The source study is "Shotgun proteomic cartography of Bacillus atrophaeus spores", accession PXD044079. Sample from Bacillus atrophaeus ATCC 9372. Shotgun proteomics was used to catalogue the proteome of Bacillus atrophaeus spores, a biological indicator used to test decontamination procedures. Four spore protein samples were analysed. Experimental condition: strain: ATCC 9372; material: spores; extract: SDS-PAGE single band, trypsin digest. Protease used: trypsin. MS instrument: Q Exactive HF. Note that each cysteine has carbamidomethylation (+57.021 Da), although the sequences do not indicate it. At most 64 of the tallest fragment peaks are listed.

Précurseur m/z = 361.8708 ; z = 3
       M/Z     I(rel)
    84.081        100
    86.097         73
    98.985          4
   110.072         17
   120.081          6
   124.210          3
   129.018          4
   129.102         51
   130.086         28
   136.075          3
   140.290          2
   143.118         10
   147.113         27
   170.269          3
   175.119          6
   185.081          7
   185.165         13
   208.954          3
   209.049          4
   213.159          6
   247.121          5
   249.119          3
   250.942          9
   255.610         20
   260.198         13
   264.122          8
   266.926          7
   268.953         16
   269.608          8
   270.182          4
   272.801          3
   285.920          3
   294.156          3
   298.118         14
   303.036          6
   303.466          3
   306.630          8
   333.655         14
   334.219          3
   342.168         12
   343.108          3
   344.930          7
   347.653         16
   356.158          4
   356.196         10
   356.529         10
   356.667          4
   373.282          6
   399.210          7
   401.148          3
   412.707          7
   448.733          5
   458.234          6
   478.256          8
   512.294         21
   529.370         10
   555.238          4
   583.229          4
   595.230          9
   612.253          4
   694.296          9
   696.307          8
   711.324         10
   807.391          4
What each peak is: 84.081 -> imm K-NH3, 86.097 -> imm L/I, 110.072 -> imm H, 129.102 -> y1-H2O, 130.086 -> y1-NH3, 147.113 -> y1, 185.165 -> VI-CO internal, 213.159 -> VI internal, 260.198 -> y2, 269.608 -> b4-NH3 2+, 270.182 -> GVI internal, 294.156 -> HGV internal, 298.118 -> b5-NH3 2+, 306.630 -> b5 2+, 347.653 -> b6-NH3 2+, 356.196 -> prec-NH3 3+, 356.529 -> prec-NH3 3+ isotope, 373.282 -> y3, 401.148 -> b3-NH3, 412.707 -> b7 2+, 478.256 -> y8 2+, 529.370 -> y5, 555.238 -> b4, 595.230 -> b5-NH3, 612.253 -> b5, 694.296 -> b6-NH3, 711.324 -> b6, 807.391 -> b7-NH3
Candidate: KCEHGVILK
How sure: 0.99
Mods: only the fixed ones
Molecular formula: C47H82N14O13S
Precursor mass error: -0.1 ppm
Intensity explained: 66%
Bonds covered: 6 of 8
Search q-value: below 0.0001
Protein match: Dehydrogenase (BATR1942_18190, A0ABM5M369)
Location: 41-49
Organism: Bacillus atrophaeus